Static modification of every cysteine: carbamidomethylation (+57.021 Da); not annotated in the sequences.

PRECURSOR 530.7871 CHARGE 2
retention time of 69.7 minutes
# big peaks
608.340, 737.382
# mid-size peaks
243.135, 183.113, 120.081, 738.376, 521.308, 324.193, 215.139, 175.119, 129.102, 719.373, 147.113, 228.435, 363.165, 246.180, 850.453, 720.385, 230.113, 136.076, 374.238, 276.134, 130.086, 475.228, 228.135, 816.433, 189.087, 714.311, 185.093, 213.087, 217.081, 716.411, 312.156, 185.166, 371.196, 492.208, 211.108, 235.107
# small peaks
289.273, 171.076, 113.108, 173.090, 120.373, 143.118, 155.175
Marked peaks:
Imm-F: 120.081
y_1-H2O: 129.102
y_1-NH3: 130.086
y_1: 147.113
a_2: 183.113
internal-ES-CO: 189.087
b_2: 211.108
internal-LE-CO: 215.139
internal-ES: 217.081
internal-QV: 228.135
internal-SF: 235.107
internal-LE: 243.135
y_2: 246.180
internal-FQ: 276.134
b_3: 324.193
internal-SFQ: 363.165
y_3: 374.238
internal-ESFQ: 492.208
y_4: 521.308
y_5: 608.340
y_6-H2O: 719.373
y_6: 737.382
Candidate: [-17.0265]-QVLESFQVK (near certain, 99%)
Elemental formula: C49H77N11O15 | Theoretical neutral mass: 1059.5601 Da | Error: -0.4 ppm | Bond coverage: 7 of 8 | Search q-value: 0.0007 | Precursor neutral mass: 1059.560 Da | Order taken from the database: Q1-V2

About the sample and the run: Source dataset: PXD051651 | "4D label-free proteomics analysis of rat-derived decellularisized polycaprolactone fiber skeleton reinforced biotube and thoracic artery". The sample material stems from Rattus norvegicus. Conditions of this sample: material: decellularized polycaprolactone fiber reinforced biotube. Peptides were produced with trypsin as the protease. Spectra were recorded on Orbitrap Fusion using HCD fragmentation.